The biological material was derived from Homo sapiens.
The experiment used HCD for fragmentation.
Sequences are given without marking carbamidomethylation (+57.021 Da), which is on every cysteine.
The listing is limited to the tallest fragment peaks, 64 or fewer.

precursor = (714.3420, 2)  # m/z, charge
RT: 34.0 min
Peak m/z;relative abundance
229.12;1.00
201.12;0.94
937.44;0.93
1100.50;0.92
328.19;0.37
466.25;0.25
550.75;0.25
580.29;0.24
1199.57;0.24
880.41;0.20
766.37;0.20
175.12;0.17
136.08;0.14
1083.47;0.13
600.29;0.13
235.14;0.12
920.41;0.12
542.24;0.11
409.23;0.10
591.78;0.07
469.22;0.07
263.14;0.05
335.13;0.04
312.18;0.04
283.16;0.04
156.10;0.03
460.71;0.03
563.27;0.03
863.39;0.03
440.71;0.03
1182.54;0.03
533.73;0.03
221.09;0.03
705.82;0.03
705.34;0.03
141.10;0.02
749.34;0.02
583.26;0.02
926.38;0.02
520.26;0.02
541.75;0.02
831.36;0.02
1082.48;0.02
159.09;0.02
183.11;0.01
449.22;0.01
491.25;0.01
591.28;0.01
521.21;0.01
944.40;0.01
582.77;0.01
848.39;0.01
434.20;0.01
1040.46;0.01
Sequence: DIVYGNWNGPHR [0.99]
Modifications: none
Chemical formula: C64H90N20O18
Intensity explained: 96%
Protein: Cartilage acidic protein 1 (CRTAC1, Q9NQ79)
Location: 307-318
Taxon: Homo sapiens
Annotation:
136.08	immonium Y
159.09	immonium W
175.12	y1
201.12	a2
221.09	internal YG
229.12	b2
235.14	internal VY-CO
263.14	internal VY
312.18	y2
328.19	b3
335.13	internal YGN
409.23	y3
434.20	internal VYGN
440.71	y7++
460.71	y8-NH3++
466.25	y4
469.22	y8++
491.25	b4
521.21	internal YGNW
542.24	y9-NH3++
550.75	y9++
563.27	y5-NH3
580.29	y5
591.78	y10-NH3++
600.29	y10++
705.34	prec-H2O++
705.82	prec-NH3++
749.34	y6-NH3
766.37	y6
831.36	b7-NH3
848.39	b7
863.39	y7-NH3
880.41	y7
920.41	y8-NH3
937.44	y8
1083.47	y9-NH3
1100.50	y9
1182.54	y10-NH3
1199.57	y10